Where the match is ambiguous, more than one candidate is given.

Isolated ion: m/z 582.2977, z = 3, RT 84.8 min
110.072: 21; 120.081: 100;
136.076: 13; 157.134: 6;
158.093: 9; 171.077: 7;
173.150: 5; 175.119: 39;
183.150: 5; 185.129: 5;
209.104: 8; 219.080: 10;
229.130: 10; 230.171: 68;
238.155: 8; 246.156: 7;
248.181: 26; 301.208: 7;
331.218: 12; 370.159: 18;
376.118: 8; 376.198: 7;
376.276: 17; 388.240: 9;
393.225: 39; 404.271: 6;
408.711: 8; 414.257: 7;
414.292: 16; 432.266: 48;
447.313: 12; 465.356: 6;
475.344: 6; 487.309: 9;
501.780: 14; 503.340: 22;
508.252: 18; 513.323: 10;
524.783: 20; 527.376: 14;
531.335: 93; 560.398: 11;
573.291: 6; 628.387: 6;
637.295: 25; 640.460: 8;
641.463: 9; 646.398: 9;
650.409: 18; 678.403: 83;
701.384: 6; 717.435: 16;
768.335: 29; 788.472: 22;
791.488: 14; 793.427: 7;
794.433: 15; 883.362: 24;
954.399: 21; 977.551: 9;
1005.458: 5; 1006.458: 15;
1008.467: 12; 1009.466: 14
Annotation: {"175.12": "y1 +R", "246.16": "y2 +A", "393.23": "y3 +F", "508.25": "y4 +D", "637.30": "y5 +E", "768.34": "y6 +M", "883.36": "y7 +D", "954.40": "y8 +A", "331.22": "b1 +(+229.16)-T", "432.27": "b2 +T", "531.34": "b3 +V", "678.40": "b4 +F", "791.49": "b5 +L", "977.55": "b7 +AD", "158.09": "y1-17", "229.13": "y2-17", "376.20": "y3-17", "414.26": "b2-18", "513.32": "b3-18", "404.27": "a2", "503.34": "a3", "650.41": "a4", "157.13": "internal LA-28", "185.13": "internal LA", "376.12": "internal DME", "120.08": "F immonium", "230.17": "cleaved tag"}
Candidate peptides:
1. (+229.16)-TTVFLADMEDFAR - 99%
Modifications: a TMT 6/10/11-plex tag on the N-terminus
Monoisotopic mass: 1743.8705 Da
Precursor error: +0.5 ppm
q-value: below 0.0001
Protein match: YjgF-like protein (Synpcc7942_0972, Q31PL7)
Species: Synechococcus elongatus

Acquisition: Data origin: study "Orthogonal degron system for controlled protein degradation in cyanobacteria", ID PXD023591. Origin (species): Synechococcus elongatus PCC 7942 = FACHB-805. Recorded for this sample: strain: PCC 7942; method: TMT labelling, nanoLC-MS/MS Q Exactive HF-X, HCD DDA; mixed conditions: uninduced, 2 h induced, 4 h induced degron system (3 replicates each). Protein digestion was performed with trypsin.